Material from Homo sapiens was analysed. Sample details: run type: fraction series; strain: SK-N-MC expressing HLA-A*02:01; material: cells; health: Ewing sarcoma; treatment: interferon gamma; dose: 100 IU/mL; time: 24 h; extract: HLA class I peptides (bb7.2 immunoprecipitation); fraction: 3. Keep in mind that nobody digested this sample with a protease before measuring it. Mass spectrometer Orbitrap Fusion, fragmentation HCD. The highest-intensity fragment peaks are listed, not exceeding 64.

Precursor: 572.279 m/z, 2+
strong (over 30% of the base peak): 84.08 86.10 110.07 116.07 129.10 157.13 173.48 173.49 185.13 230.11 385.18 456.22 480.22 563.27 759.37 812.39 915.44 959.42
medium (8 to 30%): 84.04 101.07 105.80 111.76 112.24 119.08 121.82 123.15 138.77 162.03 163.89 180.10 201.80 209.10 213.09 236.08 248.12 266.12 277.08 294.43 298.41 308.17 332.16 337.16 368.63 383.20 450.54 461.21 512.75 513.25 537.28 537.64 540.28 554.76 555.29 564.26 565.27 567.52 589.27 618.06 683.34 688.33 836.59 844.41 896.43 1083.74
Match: ALM[Oxidation]EQVAHQT
Certainty: secure
Chemical formula: C47H78N14O17S
Theoretical neutral mass: 1142.5390 Da
From protein: Hsp90 co-chaperone Cdc37 (CDC37, Q16543)
Protein's organism: Homo sapiens
Observed mass: 1142.543 Da
Order taken from the database: A1-L2
Fragment ions:
m/z 248.12: y2
m/z 385.18: y3
m/z 456.22: y4
m/z 555.29: y5
m/z 683.34: y6
m/z 812.39: y7
m/z 959.42: y8
m/z 480.22: y8++
m/z 185.13: b2
m/z 332.16: b3
m/z 461.21: b4
m/z 688.33: b6
m/z 759.37: b7
m/z 896.43: b8
m/z 512.75: b9++
m/z 230.11: y2-H2O
m/z 537.28: y5-H2O
m/z 157.13: a2
m/z 540.28: precursor-CH4SO++
m/z 563.27: precursor-H2O++
m/z 209.10: AH internal
m/z 266.12: HQ internal
m/z 277.08: M[Oxidation]E internal
m/z 308.17: VAH internal
m/z 337.16: AHQ internal
m/z 84.04: imm. E-H2O
m/z 86.10: imm. L/I
m/z 101.07: imm. Q
m/z 110.07: imm. H
m/z 513.25: b9++ isotope